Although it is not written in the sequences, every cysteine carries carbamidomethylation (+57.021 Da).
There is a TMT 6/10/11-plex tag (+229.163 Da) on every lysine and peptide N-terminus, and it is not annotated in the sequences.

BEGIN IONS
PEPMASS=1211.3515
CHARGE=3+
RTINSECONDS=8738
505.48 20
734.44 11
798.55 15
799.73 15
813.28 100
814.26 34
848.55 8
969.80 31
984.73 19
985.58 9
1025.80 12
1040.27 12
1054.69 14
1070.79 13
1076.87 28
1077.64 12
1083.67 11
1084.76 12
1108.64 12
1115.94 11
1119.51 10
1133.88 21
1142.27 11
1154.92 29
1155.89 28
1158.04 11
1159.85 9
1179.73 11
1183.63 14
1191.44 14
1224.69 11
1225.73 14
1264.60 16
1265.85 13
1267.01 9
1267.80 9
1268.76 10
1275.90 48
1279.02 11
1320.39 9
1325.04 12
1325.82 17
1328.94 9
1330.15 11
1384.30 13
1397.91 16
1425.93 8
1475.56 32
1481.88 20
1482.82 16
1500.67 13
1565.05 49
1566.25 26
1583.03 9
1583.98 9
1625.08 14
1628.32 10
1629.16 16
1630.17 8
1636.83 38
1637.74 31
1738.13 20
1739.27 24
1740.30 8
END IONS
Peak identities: 505.48 (y2), 734.44 (y4), 1224.69 (y8), 1481.88 (y11), 1583.03 (y12), 848.55 (y13++), 1183.63 (y17++), 1325.04 (y20++), 1636.83 (y25++), 798.55 (b5), 984.73 (b6), 1083.67 (b7), 1154.92 (b8), 1267.80 (b9), 1625.08 (b10), 813.28 (b10++), 1025.80 (b14++), 1328.94 (b20++), 1629.16 (b25++), 985.58 (b6 M+1), 1482.82 (y11 M+1), 1583.98 (y12 M+1)
Matches:
- MPLLNWVALKPSQITGTVFTELNDEK (very high, 99%)
Elemental formula: C158[13C]12H274N35[15N]3O46S; Calculated mass: 3631.0304 Da; Mass error: +0.6 ppm; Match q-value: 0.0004; Organism: Homo sapiens; Precursor neutral mass: 3631.033 Da; Residues the ladder does not order: P2-N5, P11-Q13, G16-V18, F19-T20, E21-L22, N23-D24

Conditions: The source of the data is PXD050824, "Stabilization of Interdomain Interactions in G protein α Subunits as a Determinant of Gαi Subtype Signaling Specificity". Taxonomy: Homo sapiens. The proteins underwent trypsin digestion. Instrument: Orbitrap Fusion; fragmentation: CID. Expect fragment mass errors of up to 0.5 m/z.